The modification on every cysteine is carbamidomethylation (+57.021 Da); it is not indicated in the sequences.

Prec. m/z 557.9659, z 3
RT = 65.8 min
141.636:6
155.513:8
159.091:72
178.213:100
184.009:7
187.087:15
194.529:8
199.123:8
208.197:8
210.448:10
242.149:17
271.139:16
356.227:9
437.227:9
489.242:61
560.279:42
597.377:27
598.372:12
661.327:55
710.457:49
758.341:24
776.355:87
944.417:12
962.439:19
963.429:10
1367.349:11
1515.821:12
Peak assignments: [(489.242, "y4"), (560.279, "y5 +A"), (661.327, "y6 +T"), (776.355, "y7 +D"), (962.439, "y8 +W"), (356.227, "b2 +IK[GG]"), (597.377, "b4 +LQ"), (710.457, "b5 +I"), (758.341, "y7-H2O"), (944.417, "y8-H2O"), (242.149, "LQ internal"), (159.091, "immonium W")]
Putative peptide: IK[GG]LQIWDTAGQER
Certainty: likely
Could also be: IK[GG]LQLWDTAGQER [unlikely]; IK[GG]IQLWDTAGQER [unlikely]
The sequence fits with Ile and with Leu.

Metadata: The analysed material came from Homo sapiens. Experimental condition: strain: HEK293T; material: cells; extract: K-ε-GG ubiquitin remnant peptide enrichment. Proteins were subjected to digestion with trypsin. How were the spectra acquired? On Orbitrap Fusion Lumos, using HCD.